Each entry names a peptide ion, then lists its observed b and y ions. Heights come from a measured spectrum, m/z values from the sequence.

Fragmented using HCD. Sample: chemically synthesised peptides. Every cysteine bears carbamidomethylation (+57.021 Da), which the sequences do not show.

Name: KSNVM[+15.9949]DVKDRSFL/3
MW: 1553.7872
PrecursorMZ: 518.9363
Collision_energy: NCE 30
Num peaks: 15
132.102 68 y1
383.216 136 y6++
429.246 45 b4
432.751 999 y7++
522.303 45 y4
563.782 45 y9++
613.316 68 y10++
637.330 227 y5
670.337 159 y11++
691.308 318 b6
712.354 23 b12++
713.853 704 y12++
765.425 204 y6
790.376 23 b7
979.521 45 y8

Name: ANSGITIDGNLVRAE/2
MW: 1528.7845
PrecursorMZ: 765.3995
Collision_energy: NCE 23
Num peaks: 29
148.060 20 y1
186.087 170 b2
219.098 50 y2
273.119 130 b3
330.141 220 b4
375.199 549 y3
443.225 490 b5
474.267 220 y4
544.273 200 b6
587.351 90 y5
600.833 30 y11++
656.354 180 b13++
657.357 130 b7
672.859 200 y13++
691.873 160 b14++
701.394 60 y6
729.881 30 y14++
758.416 350 y7
772.384 90 b8
873.442 869 y8
943.448 20 b10
986.527 360 y9
1056.532 40 b11
1087.574 999 y10
1155.600 60 b12
1200.658 70 y11
1257.680 100 y12
1311.702 10 b13
1344.712 70 y13

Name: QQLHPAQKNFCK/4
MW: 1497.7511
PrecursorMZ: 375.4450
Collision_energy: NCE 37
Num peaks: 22
147.113 360 y1
227.610 10 y3++
257.124 70 b2
307.143 999 y2
311.175 40 b8+++
331.504 20 y8+++
338.182 30 b6++
348.679 30 y5++
349.189 10 b9+++
370.208 30 b3
377.191 20 y9+++
412.708 20 y6++
448.226 110 y7++
454.212 549 y3
496.753 190 y8++
523.281 50 b9++
568.255 450 y4
675.357 40 b6
696.350 270 y5
824.408 60 y6
895.445 160 y7
992.498 40 y8

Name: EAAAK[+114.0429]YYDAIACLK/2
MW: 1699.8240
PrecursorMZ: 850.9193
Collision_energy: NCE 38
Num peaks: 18
147.113 230 y1
201.087 430 b2
260.197 310 y2
272.124 420 b3
343.161 90 b4
420.228 789 y3
477.242 100 y8++
491.265 999 y4
585.299 60 b5
604.349 270 y5
675.386 460 y6
748.362 20 b6
790.413 390 y7
953.476 689 y8
1097.490 30 b9
1116.539 749 y9
1358.677 80 y10
1429.714 30 y11

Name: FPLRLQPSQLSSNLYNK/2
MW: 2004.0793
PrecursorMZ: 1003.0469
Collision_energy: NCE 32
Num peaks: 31
147.113 130 y1
245.128 30 b2
261.156 769 y2
358.213 20 b3
424.219 599 y3
514.314 160 b4
534.303 70 b9++
537.303 180 y4
590.846 80 b10++
627.398 140 b5
634.362 80 b11++
651.346 110 y5
677.878 80 b12++
734.899 300 b13++
738.378 160 y6
755.456 999 b6
791.441 430 b14++
824.444 30 y14++
825.410 240 y7
872.973 130 b15++
929.513 110 y16++
929.994 160 b16++
938.494 120 y8
1067.600 270 b9
1180.684 270 b10
1250.638 380 y11
1267.716 220 b11
1354.748 90 b12
1468.791 150 b13
1581.875 200 b14
1744.938 110 b15

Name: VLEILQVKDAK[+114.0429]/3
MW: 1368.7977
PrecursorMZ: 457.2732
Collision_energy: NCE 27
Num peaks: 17
213.160 999 b2
261.156 300 y1
332.193 130 y2
342.202 240 b3
401.725 60 y6++
447.220 120 y3
455.286 100 b4
458.267 320 y7++
514.809 160 y8++
575.315 490 y4
579.330 310 y9++
635.872 150 y10++
674.383 729 y5
696.429 50 b6
802.442 659 y6
915.526 769 y7
1028.610 120 y8

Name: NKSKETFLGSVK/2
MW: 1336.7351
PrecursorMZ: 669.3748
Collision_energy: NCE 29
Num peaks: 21
147.113 999 y1
246.181 410 y2
330.177 50 b3
333.213 190 y3
390.235 519 y4
458.272 110 b4
474.761 110 b8++
503.319 170 y5
546.788 190 b10++
587.315 270 b5
596.322 90 b11++
612.353 280 y11++
650.387 180 y6
688.362 100 b6
751.435 420 y7
835.431 290 b7
880.477 539 y8
948.515 380 b8
1005.536 240 b9
1092.568 500 b10
1191.637 490 b11

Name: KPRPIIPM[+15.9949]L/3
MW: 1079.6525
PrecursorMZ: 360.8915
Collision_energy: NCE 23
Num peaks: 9
132.102 150 y1
279.137 20 y2
296.700 20 b5++
353.242 999 b6++
376.190 20 y3
401.769 619 b7++
475.286 400 b8++
592.393 30 b5
705.477 190 b6

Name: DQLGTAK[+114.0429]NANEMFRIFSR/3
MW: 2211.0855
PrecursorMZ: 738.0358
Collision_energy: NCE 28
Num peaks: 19
175.119 20 y1
244.093 509 b2
357.177 80 b3
414.198 20 b4
478.760 10 y7++
515.246 10 b5
543.282 40 y8++
586.283 20 b6
600.303 50 y9++
635.822 30 y10++
692.843 160 y11++
813.912 200 y12++
828.421 20 b7
849.431 260 y13++
899.954 200 y14++
902.444 20 b15++
928.465 999 y15++
956.513 10 y7
985.007 440 y16++

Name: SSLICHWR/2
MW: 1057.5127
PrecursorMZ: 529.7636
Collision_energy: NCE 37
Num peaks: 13
175.071 130 b2
175.119 250 y1
288.155 100 b3
329.648 110 y4++
361.198 210 y2
386.190 120 y5++
442.732 40 y6++
486.248 20 y7++
498.257 320 y3
658.288 999 y4
771.372 609 y5
884.456 210 y6
971.488 20 y7